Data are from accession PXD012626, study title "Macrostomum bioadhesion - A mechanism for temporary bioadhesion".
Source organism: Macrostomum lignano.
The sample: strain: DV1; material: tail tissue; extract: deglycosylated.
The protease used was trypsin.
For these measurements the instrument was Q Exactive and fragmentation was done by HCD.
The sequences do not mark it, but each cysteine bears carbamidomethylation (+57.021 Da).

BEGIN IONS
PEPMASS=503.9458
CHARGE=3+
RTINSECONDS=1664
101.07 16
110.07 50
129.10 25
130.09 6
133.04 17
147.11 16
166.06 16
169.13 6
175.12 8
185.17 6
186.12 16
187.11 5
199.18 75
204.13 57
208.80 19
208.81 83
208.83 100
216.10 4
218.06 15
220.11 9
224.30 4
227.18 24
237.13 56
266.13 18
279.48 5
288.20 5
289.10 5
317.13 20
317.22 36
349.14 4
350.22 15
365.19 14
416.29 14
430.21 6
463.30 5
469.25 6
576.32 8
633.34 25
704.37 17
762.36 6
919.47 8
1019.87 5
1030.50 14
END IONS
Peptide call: LLVHQSQAGCVIGK (0.99)
Backbone bonds with an ion: 10 of 13
Order taken from the database: V3-H4, S6-Q7
Fragment matches:
- a(2), 199.18
- y(2), 204.13
- internal-VH, 237.13
- immonium H, 110.07
- y(3), 317.22
- y(1)-H2O, 129.10
- y(6), 633.34
- b(2), 227.18
- internal-GCV, 317.13
- internal-HQ, 266.13
- y(7), 704.37
- immonium C(cam), 133.04
- y(1), 147.11
- y(2)-H2O, 186.12
- immonium Q, 101.07
- internal-GC, 218.06
- internal-LVH, 350.22
- y(4), 416.29
- internal-VHQ, 365.19
- y(10)-NH3, 1030.50
- y(9), 919.47
- y(5), 576.32
- y(1)-NH3, 130.09
- internal-GCVI, 430.21
- internal-AGC, 289.10
- b(4), 463.30
- y(2)-NH3, 187.11
- internal-QS, 216.10